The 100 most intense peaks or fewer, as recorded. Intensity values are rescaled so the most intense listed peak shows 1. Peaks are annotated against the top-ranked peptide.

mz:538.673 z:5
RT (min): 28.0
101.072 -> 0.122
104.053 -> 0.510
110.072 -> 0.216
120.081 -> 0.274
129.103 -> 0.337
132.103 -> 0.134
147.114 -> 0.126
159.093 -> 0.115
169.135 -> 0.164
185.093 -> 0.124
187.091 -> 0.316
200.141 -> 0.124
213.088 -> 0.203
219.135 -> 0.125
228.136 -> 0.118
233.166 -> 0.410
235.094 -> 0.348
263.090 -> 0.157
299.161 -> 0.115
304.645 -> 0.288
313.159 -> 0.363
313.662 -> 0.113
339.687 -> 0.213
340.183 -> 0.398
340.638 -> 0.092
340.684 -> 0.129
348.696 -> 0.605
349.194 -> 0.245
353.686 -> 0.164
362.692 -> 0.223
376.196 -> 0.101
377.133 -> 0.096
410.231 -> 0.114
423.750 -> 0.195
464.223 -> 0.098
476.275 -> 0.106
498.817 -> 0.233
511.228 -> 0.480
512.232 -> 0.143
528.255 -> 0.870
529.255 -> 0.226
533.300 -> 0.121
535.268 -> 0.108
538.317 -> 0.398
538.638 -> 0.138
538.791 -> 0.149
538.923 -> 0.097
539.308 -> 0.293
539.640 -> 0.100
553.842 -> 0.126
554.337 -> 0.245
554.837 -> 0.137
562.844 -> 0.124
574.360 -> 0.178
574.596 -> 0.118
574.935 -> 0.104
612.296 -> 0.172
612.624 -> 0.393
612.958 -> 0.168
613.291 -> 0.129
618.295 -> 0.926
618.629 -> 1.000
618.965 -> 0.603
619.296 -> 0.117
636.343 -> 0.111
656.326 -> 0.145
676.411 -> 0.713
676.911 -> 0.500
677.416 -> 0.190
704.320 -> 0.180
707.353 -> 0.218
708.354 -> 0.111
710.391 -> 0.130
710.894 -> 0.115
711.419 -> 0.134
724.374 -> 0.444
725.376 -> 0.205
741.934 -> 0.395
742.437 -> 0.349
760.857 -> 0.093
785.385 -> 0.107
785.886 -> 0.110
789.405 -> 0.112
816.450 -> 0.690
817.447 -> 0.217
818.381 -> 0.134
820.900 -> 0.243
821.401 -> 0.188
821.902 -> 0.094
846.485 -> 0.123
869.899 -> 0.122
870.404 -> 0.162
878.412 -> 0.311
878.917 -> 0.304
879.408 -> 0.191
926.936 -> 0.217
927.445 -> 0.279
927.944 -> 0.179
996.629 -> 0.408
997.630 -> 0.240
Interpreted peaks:
y1	132.103
y2	219.135
y5	574.360
y6	711.419
y13++	785.385
y14++	820.900
y15++	878.412
y16++	926.936
y16+++	618.295
b4	528.255
b5++	313.159
b6	724.374
b6++	362.692
y15-NH3++	869.899
b4-NH3	511.228
b5-NH3++	304.645
b6-NH3	707.353
b6-H2O++	353.686
b7-H2O++	410.231
a1	101.072
p-NH3^5	535.268
imm(H)	110.072
imm(F)	120.081
imm(W)	159.093
b5++ isotope	313.662
b4-NH3 isotope	512.232
b4 isotope	529.255
y16+++ isotope	618.629
y16+++ 2nd isotope	618.965
y16+++ 3rd isotope	619.296
b6-NH3 isotope	708.354
b6 isotope	725.376
y13++ isotope	785.886
y14++ isotope	821.401
y14++ 2nd isotope	821.902
y15-NH3++ isotope	870.404
y15++ isotope	878.917
y16++ isotope	927.445
y16++ 2nd isotope	927.944
Leading candidate: QERNPVIPDASGHDEWFHKLNSL
Reliability: secure
Modified residues: none; Backbone bonds with an ion: 11 of 22; Source protein: Uncharacterized protein (DEACI_1915, A0A8S0WY30); Protein positions: 41-63; Protein's organism: Acididesulfobacillus acetoxydans; Observed mass: 2688.329 Da; Stretches of unproven order: Q1-N4, S11-F17, K19-N21

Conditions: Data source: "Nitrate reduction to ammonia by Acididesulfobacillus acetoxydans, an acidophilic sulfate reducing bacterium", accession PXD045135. Biological source: Acididesulfobacillus acetoxydans. Cells sonicated, proteins reduced, alkylated, captured by protein aggregation capture, trypsin digested, C8 cleanup; nanoLC EASY-nLC1000 C18 50 min gradient, Orbitrap Exploris 480 DDA, MaxQuant LFQ. Recorded for this sample: strain: DSM 29876; material: cells; medium: anoxic basal medium with glycerol and yeast extract; time: mid-exponential phase; treatment: sulfate as electron acceptor (20 mM sulfate). Proteolytic enzyme: trypsin. Instrument: Orbitrap Exploris 480, HCD.